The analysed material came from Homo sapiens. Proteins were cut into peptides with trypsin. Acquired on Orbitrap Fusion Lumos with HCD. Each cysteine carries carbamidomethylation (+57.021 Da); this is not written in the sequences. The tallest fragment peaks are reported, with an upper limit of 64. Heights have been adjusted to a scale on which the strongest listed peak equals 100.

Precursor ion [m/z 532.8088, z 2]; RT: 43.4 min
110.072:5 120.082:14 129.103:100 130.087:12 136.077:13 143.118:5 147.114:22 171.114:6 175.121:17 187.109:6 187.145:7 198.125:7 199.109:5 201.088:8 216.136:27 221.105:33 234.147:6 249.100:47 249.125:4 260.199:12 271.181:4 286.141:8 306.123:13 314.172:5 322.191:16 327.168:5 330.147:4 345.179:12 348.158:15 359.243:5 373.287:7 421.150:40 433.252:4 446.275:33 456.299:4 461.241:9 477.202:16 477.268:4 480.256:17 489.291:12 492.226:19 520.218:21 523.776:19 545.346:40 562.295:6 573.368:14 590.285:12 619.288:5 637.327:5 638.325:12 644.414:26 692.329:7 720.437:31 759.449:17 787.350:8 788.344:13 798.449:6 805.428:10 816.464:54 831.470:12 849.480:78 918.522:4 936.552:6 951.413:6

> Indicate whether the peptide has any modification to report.
Yes, specifically deamidation on Q6.

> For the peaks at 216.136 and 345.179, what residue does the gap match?
The spacing comes out at 129.043. That corresponds to glutamate (E), residue mass 129.043.

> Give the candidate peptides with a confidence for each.
#1 SKEFAQ[Deamidated]IIK: very strong

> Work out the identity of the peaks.
120.08  imm(F)
129.10  y1-H2O
130.09  y1-NH3
147.11  y1
198.13  b2-H2O
199.11  b2-NH3
216.14  b2
260.20  y2
314.17  AQ[Deamidated]I internal
327.17  b3-H2O
330.15  EFA-H2O internal
345.18  b3
348.16  EFA internal
373.29  y3
461.24  FAQ[Deamidated]I internal
477.20  EFAQ[Deamidated] internal
489.29  y8²⁺
573.37  y5
692.33  b6
720.44  y6
831.47  y7-H2O
849.48  y7

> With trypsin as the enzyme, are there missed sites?
Missed sites: 1, after K2.